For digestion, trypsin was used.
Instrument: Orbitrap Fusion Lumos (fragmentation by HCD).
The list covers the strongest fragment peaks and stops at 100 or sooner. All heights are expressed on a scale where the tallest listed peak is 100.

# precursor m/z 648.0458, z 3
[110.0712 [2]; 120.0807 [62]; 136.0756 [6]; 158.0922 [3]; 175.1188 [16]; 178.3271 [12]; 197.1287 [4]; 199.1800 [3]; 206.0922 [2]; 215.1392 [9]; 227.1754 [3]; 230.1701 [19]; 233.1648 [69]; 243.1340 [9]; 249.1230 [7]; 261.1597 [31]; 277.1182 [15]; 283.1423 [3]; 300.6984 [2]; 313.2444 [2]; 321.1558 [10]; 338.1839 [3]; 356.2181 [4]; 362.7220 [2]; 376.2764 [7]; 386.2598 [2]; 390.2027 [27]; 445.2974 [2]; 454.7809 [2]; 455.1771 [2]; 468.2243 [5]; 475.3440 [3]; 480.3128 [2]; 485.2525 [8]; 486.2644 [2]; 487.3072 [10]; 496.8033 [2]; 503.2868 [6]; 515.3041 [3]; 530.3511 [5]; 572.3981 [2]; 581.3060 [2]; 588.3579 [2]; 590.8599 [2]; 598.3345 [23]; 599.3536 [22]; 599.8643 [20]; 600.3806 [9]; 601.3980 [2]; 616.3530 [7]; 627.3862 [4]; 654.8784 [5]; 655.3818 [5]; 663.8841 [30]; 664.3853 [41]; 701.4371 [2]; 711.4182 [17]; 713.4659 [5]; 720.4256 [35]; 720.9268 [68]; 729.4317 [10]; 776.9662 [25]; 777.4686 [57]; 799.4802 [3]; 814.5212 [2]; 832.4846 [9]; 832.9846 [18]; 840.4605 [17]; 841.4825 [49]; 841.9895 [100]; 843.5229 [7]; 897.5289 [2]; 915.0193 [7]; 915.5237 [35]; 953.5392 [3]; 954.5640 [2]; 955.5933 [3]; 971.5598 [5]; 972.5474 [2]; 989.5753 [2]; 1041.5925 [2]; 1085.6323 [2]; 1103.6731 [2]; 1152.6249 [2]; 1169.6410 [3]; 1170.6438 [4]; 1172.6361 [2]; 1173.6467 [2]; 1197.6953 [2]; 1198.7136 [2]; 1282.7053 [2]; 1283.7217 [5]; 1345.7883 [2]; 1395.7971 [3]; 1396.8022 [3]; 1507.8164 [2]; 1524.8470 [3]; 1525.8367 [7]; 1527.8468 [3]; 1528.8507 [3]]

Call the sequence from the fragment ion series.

Converting the precursor at m/z 648.0458 (3+) to neutral mass gives 1941.116 Da.

y fragments, read from the C-terminus, starting with one water and one proton (19.018):
y1 175.1188: +156.1010 = R
y2 338.1839: +163.0651 = Y
y3 485.2525: +147.0686 = F
y4 598.3345: +113.0820 = L/I
y5 711.4182: +113.0837 = L/I
y6 840.4605: +129.0423 = E
Delta (MH+ - last y): 1101.66 = residues left unassigned

In the b series, reading runs from the N-terminus and begins at a proton (1.007):
b2 261.1597: +260.1524 = a gap that fits F + L/I (order open)
b3 390.2027: +129.0430 = E
b4 503.2868: +113.0841 = L/I

The complement of y 840.4605 lies 599.38 from b 503.2868: residues left unassigned

Together the steps give [260.1524 Da]EL[599.38 Da]ELLFYR, with each open stretch written as its mass. Each L may be isoleucine.

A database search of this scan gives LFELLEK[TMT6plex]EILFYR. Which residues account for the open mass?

LF accounts for the 260.1524 gap (calc. 260.152).
LEK[TMT6plex] accounts for the 599.38 gap (calc. 599.385).
Its calculated mass is 1941.118 Da, and the precursor gives 1941.116.

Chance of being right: 99%
Annotated peaks: 175.1188 is y1 | 338.1839 is y2 | 485.2525 is y3 | 598.3345 is y4 | 711.4182 is y5 | 356.2181 is y5(2+) | 840.4605 is y6 | 663.8841 is y8(2+) | 720.4256 is y9(2+) | 776.9662 is y10(2+) | 841.4825 is y11(2+) | 915.0193 is y12(2+) | 261.1597 is b2 | 390.2027 is b3 | 503.2868 is b4 | 616.3530 is b8(2+) | 158.0922 is y1-17 | 321.1558 is y2-17 | 468.2243 is y3-17 | 581.3060 is y4-17 | 654.8784 is y8-18(2+) | 832.4846 is y11-18(2+) | 832.9846 is y11-17(2+) | 1085.6323 is b7-17 | 664.3853 is b9-17(2+) | 720.9268 is b10-17(2+) | 233.1648 is a2 | 971.5598 is p(2+) | 199.1800 is int LL-28 | 215.1392 is int EL-28 | 227.1754 is int LL | 243.1340 is int EL | 249.1230 is int FE-28 | 277.1182 is int FE | 487.3072 is int EK[TMT6plex] | 729.4317 is int LEK[TMT6plex]E | 120.0807 is immonium F | 136.0756 is immonium Y | 230.1701 is tag ion | 655.3818 is y8-18(2+) iso1